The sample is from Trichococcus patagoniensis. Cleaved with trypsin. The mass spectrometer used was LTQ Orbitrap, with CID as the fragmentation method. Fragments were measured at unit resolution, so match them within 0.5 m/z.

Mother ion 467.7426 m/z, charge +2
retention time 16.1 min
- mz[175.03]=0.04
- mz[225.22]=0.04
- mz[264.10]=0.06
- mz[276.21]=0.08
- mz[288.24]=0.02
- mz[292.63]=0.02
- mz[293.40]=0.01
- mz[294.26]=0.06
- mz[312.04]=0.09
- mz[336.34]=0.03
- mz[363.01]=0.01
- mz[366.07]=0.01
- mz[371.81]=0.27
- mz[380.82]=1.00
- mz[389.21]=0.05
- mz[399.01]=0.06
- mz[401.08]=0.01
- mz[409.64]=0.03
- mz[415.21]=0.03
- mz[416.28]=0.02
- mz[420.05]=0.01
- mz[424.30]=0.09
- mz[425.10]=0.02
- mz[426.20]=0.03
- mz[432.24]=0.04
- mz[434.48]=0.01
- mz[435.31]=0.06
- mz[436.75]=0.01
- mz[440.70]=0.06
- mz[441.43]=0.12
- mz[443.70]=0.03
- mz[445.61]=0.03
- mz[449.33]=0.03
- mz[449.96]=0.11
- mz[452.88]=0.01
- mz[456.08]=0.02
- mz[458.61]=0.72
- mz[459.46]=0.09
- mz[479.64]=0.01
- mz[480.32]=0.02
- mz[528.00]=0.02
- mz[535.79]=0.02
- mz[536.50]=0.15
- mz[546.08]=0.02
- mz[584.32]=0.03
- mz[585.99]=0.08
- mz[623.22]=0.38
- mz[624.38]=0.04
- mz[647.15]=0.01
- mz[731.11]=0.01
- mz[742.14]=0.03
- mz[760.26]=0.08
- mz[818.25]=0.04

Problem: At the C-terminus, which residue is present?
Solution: Arginine [R].

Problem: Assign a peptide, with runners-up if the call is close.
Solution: SSHSFTIR (prob. 0.99)

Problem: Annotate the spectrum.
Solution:
312.04	b(3)
371.81	y(6)-H2O++ or b(7)-H2O++
380.82	y(6)++ or b(7)++
389.21	y(3)
399.01	b(4)
424.30	y(7)++
458.61	precursor-H2O++
623.22	y(5)
624.38	y(5) isotope
647.15	b(6)
760.26	b(7) or y(6)

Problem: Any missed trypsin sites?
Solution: Missed sites: 0.

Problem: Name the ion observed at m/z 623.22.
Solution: mz=623.22; ion=y(5); description=the last 5 residues (SFTIR), charge 1+

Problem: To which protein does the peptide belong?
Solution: DEAD-box ATP-dependent RNA helicase CshA (cshA, A0A2T5IF61), residues 513 to 520.

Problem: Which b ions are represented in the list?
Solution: b3, b4 and b6.